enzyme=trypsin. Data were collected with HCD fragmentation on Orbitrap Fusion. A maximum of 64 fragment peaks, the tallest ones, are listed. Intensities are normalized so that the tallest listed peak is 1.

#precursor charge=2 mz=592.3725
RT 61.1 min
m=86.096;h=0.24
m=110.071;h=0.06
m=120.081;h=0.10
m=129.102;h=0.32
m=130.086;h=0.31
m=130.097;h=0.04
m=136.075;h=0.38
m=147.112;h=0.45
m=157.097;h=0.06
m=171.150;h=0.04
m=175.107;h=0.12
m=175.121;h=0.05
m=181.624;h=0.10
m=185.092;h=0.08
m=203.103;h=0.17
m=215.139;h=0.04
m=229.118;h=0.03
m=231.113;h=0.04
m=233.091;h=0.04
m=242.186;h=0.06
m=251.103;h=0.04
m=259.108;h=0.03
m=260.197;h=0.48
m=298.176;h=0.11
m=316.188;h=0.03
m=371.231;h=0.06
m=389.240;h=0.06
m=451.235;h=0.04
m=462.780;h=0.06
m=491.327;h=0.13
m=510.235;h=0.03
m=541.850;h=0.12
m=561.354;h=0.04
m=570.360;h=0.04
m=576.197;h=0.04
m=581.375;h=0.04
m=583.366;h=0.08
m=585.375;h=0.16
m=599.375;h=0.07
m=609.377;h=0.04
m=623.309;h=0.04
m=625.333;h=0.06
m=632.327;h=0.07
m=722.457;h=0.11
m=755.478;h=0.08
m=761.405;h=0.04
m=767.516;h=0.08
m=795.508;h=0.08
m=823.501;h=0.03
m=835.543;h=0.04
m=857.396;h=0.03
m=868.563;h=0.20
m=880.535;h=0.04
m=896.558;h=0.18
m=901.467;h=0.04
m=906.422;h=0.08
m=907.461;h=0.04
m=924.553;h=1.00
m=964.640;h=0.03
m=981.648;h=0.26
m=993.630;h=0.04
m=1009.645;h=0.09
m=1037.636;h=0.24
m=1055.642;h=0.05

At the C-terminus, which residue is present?
Lysine [K].

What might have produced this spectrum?
TTLLRPIELK
Conf.: 99%

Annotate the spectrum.
86.096,imm. L/I
129.102,y1-H2O
130.086,y1-NH3
147.112,y1
175.107,a2
185.092,b2-H2O
203.103,b2
215.139,internal TL
242.186,y2-H2O
260.197,y2
298.176,b3-H2O
316.188,b3
371.231,y3-H2O
389.240,y3
462.780,b8++
491.327,y8++
541.850,y9++
583.366,precursor-H2O++
585.375,b5
599.375,y5
755.478,y6
767.516,a7
795.508,b7
868.563,y7
896.558,a8
924.553,b8
981.648,y8
1009.645,a9
1037.636,b9